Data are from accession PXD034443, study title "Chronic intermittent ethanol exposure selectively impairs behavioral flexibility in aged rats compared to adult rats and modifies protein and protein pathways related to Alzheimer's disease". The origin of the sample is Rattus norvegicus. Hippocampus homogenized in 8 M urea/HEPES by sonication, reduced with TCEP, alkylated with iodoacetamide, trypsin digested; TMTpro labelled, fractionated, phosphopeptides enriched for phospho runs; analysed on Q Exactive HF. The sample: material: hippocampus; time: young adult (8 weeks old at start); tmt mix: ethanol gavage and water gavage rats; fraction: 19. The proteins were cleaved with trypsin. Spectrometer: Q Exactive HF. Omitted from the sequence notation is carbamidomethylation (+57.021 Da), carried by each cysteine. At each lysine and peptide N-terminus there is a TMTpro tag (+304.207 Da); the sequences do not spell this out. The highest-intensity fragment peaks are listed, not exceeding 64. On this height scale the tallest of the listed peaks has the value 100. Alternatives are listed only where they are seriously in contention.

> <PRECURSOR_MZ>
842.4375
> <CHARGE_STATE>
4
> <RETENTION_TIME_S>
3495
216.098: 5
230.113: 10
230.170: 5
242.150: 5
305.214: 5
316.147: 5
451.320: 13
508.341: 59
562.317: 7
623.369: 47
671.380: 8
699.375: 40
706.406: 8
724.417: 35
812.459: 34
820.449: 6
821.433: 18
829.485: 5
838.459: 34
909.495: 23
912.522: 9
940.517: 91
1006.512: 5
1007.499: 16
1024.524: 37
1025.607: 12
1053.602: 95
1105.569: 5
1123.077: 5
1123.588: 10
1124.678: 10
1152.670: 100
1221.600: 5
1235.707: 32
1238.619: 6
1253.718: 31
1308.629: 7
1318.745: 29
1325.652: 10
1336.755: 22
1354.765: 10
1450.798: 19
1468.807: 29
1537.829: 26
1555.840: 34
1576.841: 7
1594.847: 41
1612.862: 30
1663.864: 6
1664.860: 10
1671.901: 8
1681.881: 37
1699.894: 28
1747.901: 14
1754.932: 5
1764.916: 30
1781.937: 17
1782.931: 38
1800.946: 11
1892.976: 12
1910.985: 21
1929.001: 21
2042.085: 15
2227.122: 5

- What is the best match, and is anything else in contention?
  QEHLQLVTTNSGSTQLSDVDANTDGK (almost certain)

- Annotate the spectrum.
  1152.67 [b7] | 1053.60 [b6] | 940.52 [b5] | 508.34 [y2] | 623.37 [y3] | 1594.85 [b12-18] | 699.38 [b3] | 1782.93 [b14-18] | 1024.52 [y7] | 1681.88 [b13-18] | 724.42 [y4] | 838.46 [y5] | 1555.84 [b11] | 812.46 [b4] | 1235.71 [b8-18] | 1253.72 [b8] | 1612.86 [b12] | 1468.81 [b10] | 1699.89 [b13] | 1537.83 [b11-18] | 909.50 [y6] | 1336.76 [b9-18] | 1910.99 [b15-18] | 1929.00 [b15] | 1450.80 [b10-18] | 821.43 [y5-17] | 1007.50 [y7-17] | 2042.09 [b16] | 451.32 [y1] | 1025.61 [a6] | 1800.95 [b14] | 1123.59 [y8] | 1354.77 [b9] | 1124.68 [a7] | 230.11 [TQ internal] | 1325.65 [y10] | 912.52 [a5] | 671.38 [a3] | 1671.90 [a13] | 706.41 [y4-18] | 562.32 [b2] | 1308.63 [y10-17] | 1238.62 [y9] | 820.45 [y5-18] | 1006.51 [y7-18] | 2227.12 [b18-17] | 216.10 [TN internal] | 305.21 [tag ion] | 242.15 [LQ internal] | 1221.60 [y9-17]

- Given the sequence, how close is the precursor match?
  Error +0.4 ppm vs. calculated m/z 842.4372.